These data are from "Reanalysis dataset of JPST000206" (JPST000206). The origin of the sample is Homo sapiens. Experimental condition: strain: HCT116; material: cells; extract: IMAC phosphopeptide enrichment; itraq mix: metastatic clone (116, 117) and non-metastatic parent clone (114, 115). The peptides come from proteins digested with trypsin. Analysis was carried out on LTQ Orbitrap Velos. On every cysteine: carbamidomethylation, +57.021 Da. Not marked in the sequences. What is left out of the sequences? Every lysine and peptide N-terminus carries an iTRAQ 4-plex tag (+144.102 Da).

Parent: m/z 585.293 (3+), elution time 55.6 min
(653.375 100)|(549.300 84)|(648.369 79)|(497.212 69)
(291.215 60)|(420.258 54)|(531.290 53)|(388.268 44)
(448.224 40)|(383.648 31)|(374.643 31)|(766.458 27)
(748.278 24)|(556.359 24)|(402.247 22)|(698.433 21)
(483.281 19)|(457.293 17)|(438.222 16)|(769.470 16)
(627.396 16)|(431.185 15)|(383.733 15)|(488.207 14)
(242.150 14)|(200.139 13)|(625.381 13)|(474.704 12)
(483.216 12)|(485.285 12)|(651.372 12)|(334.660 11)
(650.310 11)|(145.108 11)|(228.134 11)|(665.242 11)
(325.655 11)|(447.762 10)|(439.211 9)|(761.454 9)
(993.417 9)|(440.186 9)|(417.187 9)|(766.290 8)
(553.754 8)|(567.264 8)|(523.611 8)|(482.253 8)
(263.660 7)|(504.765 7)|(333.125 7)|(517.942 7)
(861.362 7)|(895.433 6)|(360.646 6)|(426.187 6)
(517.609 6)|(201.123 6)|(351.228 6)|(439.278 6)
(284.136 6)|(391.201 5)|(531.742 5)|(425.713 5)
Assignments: {"291.22": "y1 +K", "420.26": "y2 +E", "549.30": "y3 +E", "648.37": "y4 +V", "761.45": "y5 +I", "665.24": "b4", "333.13": "b4²⁺", "766.29": "b5 +T", "383.65": "b5²⁺", "440.19": "b6²⁺ +L", "993.42": "b7 +N", "497.21": "b7²⁺", "553.75": "b8²⁺ +I", "402.25": "y2-H2O", "531.29": "y3-H2O", "438.22": "b3-H3PO4", "567.26": "b4-H3PO4", "284.14": "b4-H3PO4²⁺", "748.28": "b5-H2O", "334.66": "b5-H3PO4²⁺", "374.64": "b5-H2O²⁺", "861.36": "b6-H2O", "391.20": "b6-H3PO4²⁺", "431.19": "b6-H2O²⁺", "895.43": "b7-H3PO4", "448.22": "b7-H3PO4²⁺", "488.21": "b7-H2O²⁺", "504.77": "b8-H3PO4²⁺", "200.14": "int LN-CO", "228.13": "int LN", "145.11": "intact tag"}
Shortlist: {"SS[+79.9663]HETLNIVEEK": "75%", "S[+79.9663]SHETLNIVEEK": "25%"}
Too few site-determining ions to place the modification firmly.
Protein: Band 4.1-like protein 2 (EPB41L2, O43491) | Location: 682-693 | Species: Homo sapiens